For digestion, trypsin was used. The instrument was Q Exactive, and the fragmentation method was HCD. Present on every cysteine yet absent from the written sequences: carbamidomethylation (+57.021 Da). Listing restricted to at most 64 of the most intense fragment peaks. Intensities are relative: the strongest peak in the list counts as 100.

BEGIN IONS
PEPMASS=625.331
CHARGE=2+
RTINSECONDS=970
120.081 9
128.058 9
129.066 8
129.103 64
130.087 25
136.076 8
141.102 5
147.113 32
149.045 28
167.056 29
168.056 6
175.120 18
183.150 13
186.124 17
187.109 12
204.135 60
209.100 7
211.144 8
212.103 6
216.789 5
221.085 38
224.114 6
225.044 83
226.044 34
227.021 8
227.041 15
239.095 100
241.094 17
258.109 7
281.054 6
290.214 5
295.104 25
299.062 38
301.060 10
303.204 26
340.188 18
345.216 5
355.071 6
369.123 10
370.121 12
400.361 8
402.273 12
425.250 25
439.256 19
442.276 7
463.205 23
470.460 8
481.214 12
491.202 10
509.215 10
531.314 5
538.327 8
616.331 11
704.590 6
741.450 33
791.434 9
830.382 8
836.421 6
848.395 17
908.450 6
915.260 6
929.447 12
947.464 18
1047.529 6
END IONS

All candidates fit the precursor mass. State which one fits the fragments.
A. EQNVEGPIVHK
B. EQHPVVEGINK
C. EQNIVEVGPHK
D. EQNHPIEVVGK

D: EQNHPIEVVGK. Matched fragment ions of the b and y series: 2 for A, 2 for B, 2 for C and 10 for D.

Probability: 99%
Assignments:
- 147.11: y1
- 204.14: y2
- 303.20: y3
- 402.27: y4
- 531.31: y5
- 741.45: y7
- 258.11: b2
- 509.22: b4
- 848.40: b7
- 947.46: b8
- 129.10: y1-H2O
- 130.09: y1-NH3
- 186.12: y2-H2O
- 187.11: y2-NH3
- 491.20: b4-H2O
- 830.38: b7-H2O
- 929.45: b8-H2O
- 481.21: a4
- 616.33: prec-H2O^2
- 340.19: int PIE
- 439.26: int PIEV
- 538.33: int PIEVV